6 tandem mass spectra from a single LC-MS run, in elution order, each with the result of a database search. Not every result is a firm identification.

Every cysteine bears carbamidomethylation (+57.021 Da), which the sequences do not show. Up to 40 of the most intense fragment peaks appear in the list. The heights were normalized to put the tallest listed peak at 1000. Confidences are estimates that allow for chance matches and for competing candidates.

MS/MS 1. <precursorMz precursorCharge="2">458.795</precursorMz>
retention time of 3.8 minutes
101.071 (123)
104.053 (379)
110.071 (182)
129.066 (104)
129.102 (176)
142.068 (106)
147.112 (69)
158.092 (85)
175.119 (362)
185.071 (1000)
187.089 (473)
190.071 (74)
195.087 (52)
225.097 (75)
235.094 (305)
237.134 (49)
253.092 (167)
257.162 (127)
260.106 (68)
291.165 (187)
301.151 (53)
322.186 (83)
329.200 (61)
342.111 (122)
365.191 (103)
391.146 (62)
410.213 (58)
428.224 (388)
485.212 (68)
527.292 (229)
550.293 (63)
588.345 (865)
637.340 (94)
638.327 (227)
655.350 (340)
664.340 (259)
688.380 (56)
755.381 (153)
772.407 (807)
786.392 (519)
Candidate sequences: no confident match

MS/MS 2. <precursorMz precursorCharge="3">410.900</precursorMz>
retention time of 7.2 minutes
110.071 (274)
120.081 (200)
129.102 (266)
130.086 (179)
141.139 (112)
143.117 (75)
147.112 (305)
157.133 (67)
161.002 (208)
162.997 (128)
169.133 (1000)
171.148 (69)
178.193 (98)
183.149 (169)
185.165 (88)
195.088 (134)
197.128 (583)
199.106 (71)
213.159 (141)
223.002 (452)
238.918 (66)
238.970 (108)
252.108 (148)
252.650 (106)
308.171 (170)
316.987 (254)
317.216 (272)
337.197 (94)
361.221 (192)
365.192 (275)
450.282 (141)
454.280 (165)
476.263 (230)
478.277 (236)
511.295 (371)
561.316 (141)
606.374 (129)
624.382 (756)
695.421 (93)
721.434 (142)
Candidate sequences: no reliable match

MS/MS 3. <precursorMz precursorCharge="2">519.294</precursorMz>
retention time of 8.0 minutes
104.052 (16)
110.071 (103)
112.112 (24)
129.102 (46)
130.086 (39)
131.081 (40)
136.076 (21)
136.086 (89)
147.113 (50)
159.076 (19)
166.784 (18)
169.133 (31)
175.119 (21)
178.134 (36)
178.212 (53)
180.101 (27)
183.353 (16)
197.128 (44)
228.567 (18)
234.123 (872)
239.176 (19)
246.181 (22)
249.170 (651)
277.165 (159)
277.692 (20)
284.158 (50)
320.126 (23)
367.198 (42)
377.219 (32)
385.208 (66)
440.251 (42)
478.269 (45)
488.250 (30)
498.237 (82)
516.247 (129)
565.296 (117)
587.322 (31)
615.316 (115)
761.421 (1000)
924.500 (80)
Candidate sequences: no peptide assigned

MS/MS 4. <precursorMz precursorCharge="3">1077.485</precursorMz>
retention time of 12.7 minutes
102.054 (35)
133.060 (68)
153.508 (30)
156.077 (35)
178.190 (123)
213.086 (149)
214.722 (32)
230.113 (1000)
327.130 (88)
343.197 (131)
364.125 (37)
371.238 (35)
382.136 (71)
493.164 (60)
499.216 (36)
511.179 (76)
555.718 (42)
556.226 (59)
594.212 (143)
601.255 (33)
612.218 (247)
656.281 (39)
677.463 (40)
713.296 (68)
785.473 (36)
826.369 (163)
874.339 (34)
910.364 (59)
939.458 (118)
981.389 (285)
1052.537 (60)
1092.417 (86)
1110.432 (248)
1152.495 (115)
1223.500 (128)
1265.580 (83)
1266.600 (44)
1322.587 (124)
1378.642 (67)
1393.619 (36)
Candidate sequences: unknown

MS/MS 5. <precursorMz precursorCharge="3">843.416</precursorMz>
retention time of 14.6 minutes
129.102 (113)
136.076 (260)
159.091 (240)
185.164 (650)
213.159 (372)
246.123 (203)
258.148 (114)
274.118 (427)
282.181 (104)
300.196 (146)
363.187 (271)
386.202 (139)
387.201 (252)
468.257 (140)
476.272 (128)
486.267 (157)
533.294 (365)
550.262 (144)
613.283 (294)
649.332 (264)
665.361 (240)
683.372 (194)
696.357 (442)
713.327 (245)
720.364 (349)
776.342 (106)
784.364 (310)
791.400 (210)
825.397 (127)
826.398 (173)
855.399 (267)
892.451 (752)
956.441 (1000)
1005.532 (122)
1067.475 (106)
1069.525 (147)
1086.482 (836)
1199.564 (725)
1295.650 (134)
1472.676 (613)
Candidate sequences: none found

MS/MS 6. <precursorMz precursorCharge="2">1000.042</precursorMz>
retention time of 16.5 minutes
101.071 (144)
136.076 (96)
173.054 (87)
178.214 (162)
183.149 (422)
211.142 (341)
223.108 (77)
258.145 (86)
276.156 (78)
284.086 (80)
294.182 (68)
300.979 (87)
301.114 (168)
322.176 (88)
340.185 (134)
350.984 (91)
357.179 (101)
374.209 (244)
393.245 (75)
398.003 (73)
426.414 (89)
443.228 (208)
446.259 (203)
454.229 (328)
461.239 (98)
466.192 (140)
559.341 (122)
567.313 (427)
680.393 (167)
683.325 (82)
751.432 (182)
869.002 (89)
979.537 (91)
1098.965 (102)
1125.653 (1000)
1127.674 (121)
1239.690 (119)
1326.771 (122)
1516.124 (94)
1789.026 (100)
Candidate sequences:
  GDQPLYSIPIENILAVEK - probable
Identified fragments:
101.07: Q immonium
136.08: Y immonium
173.05: b2
258.15: y2-H2O
276.16: y2
284.09: b3-NH3
301.11: b3
322.18: int. PIE-H2O
340.19: int. PIE
446.26: y4
454.23: int. DQPL
461.24: int. PLYS
559.34: y5
567.31: int. PIENI
680.39: int. PIENIL
1125.65: y10

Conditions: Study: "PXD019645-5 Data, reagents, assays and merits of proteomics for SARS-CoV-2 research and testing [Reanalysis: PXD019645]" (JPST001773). Enzymatic digestion was performed using trypsin. Spectrometer: Orbitrap Fusion Lumos.